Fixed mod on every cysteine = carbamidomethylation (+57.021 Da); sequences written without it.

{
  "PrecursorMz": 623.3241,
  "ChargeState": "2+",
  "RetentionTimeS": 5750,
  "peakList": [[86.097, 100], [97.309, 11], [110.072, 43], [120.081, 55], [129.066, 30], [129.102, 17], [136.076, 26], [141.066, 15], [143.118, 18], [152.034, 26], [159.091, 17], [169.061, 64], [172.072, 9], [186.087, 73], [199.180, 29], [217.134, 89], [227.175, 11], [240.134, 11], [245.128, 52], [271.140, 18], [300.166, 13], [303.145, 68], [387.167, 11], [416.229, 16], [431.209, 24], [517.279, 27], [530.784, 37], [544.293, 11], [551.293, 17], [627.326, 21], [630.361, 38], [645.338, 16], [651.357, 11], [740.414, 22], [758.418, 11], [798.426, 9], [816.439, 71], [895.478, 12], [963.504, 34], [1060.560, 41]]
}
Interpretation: GQPFWLTLHF
Confidence: very high, 99%
Modified residues: none | Calculated mass: 1244.6342 Da | Share of listed intensity explained: 73% | Bonds covered: 7 of 9 | From protein: Protein-glutamine gamma-glutamyltransferase 2 (TGM2, P21980) | Observed mass: 1244.634 Da
Ion assignments: 86.097 is L/I immonium, 110.072 is H immonium, 120.081 is F immonium, 159.091 is W immonium, 169.061 is b2-17, 186.087 is b2, 217.134 is int(PF-28), 245.128 is int(PF), 303.145 is y2, 416.229 is y3, 431.209 is int(PFW), 517.279 is y4, 530.784 is y8^2, 544.293 is int(PFWL), 630.361 is y5, 645.338 is int(PFWLT), 758.418 is int(PFWLTL), 798.426 is y6-18, 816.439 is y6, 963.504 is y7, 1060.560 is y8

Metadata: The sample was sourced from Homo sapiens. Conditions of this sample: material: lung tissue; clinical group: lung adenocarcinoma tumor; method: nanoLC-MS/MS, Q Exactive Plus, data-dependent, label-free. MS2 fragmentation method: HCD.